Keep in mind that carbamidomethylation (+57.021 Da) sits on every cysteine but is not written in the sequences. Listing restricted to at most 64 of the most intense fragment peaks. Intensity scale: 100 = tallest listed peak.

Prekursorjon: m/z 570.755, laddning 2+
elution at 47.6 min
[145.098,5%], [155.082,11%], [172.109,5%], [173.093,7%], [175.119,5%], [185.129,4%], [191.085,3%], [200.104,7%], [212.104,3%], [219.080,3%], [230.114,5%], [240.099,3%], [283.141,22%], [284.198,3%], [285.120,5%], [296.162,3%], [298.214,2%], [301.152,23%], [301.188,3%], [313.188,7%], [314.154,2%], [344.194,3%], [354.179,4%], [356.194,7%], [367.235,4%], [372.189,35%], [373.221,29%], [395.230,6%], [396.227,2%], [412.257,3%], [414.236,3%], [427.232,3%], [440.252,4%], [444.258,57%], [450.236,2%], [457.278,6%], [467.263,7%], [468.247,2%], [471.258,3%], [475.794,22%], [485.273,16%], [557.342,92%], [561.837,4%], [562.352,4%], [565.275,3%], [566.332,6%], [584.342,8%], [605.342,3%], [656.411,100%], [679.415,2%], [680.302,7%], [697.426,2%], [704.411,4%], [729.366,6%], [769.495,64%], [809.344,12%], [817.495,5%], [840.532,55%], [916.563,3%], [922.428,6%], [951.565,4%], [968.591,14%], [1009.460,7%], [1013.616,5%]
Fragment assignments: y1 +R 175.12 | y4 +ENF 565.28 | y4++ 283.14 | y5 +D 680.30 | y6 +E 809.34 | y7 +I 922.43 | y8 +S 1009.46 | b2 +MS 219.08 | b3-H2O 314.15 | a2 191.09
First choice: MSIEDENFR
Chance of being right: 90%
Calculated monoisotopic mass: 1139.4917 Da | Explained intensity: 9% | Backbone bonds with an ion: 6 of 8 | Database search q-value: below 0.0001 | Precursor neutral mass: 1139.495 Da
Probably mixed in: ATQALVLAPTR (2+), giving b2 173.09 | b3 301.15 | b4 372.19 | y3 373.22 | y4 444.26 | b5 485.27 | y5 557.34 | b6 584.34 | y6 656.41 | b7 697.43 | y7 769.50 | y8 840.53 | y9 968.59

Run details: Sample organism: Cricetulus griseus. The sample: strain: CHO-K1GS (non-antibody producing); material: cell pellet; medium: CD FortiCHO with 4 mM L-glutamine; treatment: cycloheximide before harvest; dose: 100 µg/ml for 5 min; time: 96 h (exponential phase). Digestion of the proteins employed trypsin. The mass spectrometer used was Orbitrap Eclipse, with HCD as the fragmentation method.